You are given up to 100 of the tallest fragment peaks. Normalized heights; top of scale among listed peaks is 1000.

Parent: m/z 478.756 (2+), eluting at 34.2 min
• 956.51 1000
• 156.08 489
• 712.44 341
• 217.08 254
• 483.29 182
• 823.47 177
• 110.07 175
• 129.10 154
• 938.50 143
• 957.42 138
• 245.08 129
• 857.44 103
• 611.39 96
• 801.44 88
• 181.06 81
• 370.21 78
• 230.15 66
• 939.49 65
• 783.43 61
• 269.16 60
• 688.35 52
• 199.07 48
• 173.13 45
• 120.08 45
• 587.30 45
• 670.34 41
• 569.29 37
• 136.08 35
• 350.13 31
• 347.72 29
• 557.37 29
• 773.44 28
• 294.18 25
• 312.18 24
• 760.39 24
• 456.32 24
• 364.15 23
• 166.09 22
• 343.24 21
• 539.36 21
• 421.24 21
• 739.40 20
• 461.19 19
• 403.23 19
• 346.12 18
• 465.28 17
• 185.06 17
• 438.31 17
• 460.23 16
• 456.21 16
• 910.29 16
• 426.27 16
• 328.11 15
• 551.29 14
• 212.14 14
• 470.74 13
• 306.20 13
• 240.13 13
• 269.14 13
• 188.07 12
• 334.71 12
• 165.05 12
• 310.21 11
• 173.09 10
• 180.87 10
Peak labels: 156.08: y1, 269.16: y2, 370.21: y3, 483.29: y4, 611.39: y5, 306.20: y5^2+, 712.44: y6, 421.24: y7^2+, 245.08: b2, 346.12: b3, 587.30: b5, 688.35: b6, 801.44: b7, 465.28: y4-H2O, 347.72: y6-H2O^2+, 823.47: y7-H2O, 328.11: b3-H2O, 456.21: b4-H2O, 569.29: b5-H2O, 670.34: b6-H2O, 783.43: b7-H2O, 217.08: a2, 773.44: a7, 956.51: precursor, 212.14: internal TK-H2O, 230.15: internal TK, 343.24: internal TKL, 456.32: internal KLTL, 110.07: Imm-H
ID: DETKLTLH
ID confidence: 99%
Modifications: none

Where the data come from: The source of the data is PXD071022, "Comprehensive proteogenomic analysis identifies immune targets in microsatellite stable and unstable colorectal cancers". The analysed material came from Homo sapiens. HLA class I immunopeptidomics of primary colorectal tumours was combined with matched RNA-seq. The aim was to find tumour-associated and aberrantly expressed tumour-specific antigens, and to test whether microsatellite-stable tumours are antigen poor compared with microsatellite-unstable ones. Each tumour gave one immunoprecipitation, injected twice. The sample: material: primary tumor tissue (large intestine); clinical group: colorectal adenocarcinoma; extract: HLA class I peptides (W6/32 immunoprecipitation). Prep note: protease digestion skipped. Spectra from Orbitrap Ascend.